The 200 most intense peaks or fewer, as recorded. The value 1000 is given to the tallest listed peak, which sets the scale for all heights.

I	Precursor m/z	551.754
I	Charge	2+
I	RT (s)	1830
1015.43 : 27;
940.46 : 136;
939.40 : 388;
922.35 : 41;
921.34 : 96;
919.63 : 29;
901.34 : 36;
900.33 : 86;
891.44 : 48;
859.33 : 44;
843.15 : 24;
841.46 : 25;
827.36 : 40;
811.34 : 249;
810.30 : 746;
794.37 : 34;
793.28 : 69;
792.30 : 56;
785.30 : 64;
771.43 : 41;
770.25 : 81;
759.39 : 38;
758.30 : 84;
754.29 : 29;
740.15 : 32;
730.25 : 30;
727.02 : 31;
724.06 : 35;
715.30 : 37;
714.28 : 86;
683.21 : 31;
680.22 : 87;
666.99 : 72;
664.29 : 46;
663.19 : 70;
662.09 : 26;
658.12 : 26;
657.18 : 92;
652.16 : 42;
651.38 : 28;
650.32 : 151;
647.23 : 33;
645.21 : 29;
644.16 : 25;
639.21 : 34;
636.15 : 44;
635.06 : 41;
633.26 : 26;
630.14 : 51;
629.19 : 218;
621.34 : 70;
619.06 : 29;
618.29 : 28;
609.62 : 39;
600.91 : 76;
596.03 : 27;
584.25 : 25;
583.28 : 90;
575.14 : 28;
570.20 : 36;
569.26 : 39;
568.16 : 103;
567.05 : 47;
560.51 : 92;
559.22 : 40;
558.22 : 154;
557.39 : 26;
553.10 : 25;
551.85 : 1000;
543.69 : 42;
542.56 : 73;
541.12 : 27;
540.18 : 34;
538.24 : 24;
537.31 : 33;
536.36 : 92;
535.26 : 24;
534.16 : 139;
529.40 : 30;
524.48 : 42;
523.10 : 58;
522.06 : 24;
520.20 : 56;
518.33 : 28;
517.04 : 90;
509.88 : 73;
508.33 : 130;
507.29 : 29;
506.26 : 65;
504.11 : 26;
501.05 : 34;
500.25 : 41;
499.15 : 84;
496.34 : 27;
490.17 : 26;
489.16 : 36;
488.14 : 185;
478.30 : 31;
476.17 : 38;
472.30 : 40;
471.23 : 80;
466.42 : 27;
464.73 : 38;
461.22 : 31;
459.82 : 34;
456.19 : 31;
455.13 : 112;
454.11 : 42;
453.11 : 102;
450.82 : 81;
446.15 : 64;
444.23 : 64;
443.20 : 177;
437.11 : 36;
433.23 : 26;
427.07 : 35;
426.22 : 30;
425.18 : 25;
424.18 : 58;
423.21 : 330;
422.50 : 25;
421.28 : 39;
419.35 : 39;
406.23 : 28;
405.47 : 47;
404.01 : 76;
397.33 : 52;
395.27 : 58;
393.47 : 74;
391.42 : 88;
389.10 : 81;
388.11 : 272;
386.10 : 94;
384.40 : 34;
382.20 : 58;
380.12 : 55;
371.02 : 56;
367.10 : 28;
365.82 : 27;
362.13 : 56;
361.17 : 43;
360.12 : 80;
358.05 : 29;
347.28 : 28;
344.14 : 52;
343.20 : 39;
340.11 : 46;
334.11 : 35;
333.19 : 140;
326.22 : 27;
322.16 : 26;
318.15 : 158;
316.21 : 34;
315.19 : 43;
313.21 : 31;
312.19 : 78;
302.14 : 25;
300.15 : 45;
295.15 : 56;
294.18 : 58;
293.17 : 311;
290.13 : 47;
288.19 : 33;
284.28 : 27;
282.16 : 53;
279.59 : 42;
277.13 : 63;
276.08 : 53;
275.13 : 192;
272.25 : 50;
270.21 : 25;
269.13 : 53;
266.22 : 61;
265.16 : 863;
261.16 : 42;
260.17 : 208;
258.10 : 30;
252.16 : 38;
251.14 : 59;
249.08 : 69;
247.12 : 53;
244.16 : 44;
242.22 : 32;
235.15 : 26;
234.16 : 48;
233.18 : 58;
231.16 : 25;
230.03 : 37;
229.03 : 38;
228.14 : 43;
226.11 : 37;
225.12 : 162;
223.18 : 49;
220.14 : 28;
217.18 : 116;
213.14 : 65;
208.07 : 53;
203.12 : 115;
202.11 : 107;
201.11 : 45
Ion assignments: 333.19 y2, 583.28 y4, 714.28 y5, 393.47 y6²⁺, 900.33 y7, 450.82 y7²⁺, 508.33 y8²⁺, 203.12 b2, 318.15 b3, 520.20 b5, 657.18 b6, 770.25 b7, 300.15 b3-H2O, 584.25 y4 iso1, 658.12 b6 iso1, 715.30 y5 iso1, 771.43 b7 iso1, 901.34 y7 iso1
Interpretation: SDDAMHIWK, good
Modified residues: none | Formula: C48H71N13O15S | Cleavages seen: 7 of 8 | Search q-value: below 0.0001

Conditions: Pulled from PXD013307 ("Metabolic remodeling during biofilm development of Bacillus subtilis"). Biological source: Bacillus subtilis subsp. subtilis NCIB 3610 = ATCC 6051 = DSM 10. Sample conditions: strain: NCIB 3610; material: pellicle biofilm cells; time: 32 h. The digest was prepared with trypsin. Fragmentation | HCD. Low-resolution MS/MS; allow 0.5 m/z on fragment masses.